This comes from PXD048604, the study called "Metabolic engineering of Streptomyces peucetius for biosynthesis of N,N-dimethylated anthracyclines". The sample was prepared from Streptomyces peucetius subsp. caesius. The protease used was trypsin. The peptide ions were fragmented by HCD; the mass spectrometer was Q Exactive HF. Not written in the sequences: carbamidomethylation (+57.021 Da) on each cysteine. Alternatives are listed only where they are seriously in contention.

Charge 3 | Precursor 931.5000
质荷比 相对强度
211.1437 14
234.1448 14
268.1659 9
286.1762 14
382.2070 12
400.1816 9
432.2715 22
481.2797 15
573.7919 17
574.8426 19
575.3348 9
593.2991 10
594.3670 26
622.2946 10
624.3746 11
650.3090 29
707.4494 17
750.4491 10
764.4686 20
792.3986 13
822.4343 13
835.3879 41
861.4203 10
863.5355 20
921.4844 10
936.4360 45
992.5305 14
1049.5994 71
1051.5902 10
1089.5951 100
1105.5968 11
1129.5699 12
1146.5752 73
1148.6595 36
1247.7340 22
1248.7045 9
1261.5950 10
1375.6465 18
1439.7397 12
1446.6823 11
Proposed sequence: LPGGGLVLGVADVVVANDPITGQGSNSASK
Chance of being right: 0.98
PTMs: none; Formula: C120H202N34O42; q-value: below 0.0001; Protein: FAD-binding oxidoreductase (OGH68_24785, A0ABY6IBH9); Protein's organism: Streptomyces peucetius; Order not fixed by the main ion series: L1-P2, L6-V7, A11-D12, P19-I20, G22-Q23, G24-A28, S29-K30
Assigned peaks: 211.1437 b2, 234.1448 y2, 268.1659 b3, 382.2070 b5, 400.1816 int. VAND, 481.2797 int. PGGGLV, 573.7919 y12++, 594.3670 b7, 622.2946 y13-H2O++, 650.3090 y7, 707.4494 b8, 764.4686 b9, 835.3879 y9, 863.5355 b10, 936.4360 y10, 1049.5994 b12, 1146.5752 y12, 1148.6595 b13, 1247.7340 b14, 1261.5950 y13, 1375.6465 y14, 1446.6823 y15